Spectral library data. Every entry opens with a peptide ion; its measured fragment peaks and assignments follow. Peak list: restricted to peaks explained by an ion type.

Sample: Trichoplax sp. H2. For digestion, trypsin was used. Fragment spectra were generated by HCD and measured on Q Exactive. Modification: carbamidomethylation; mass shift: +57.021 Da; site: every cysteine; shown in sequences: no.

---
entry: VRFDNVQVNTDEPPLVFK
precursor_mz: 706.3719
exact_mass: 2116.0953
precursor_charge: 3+
MZ: [147.113, 214.118, 216.098, 294.182, 366.195, 407.265, 430.223, 603.394, 632.316, 700.437, 703.385, 731.386, 859.445, 944.496, 958.516]
abundance: [511, 137, 214, 218, 152, 187, 263, 162, 922, 1000, 216, 687, 604, 129, 190]
annotation: ["y1+", "internal NV", "internal NT", "y2+", "b6++", "internal PPLV", "b7++", "y5+", "b5+", "y6+", "a6+", "b6+", "b7+", "y8+", "b8+"]
Match confidence: high, 98%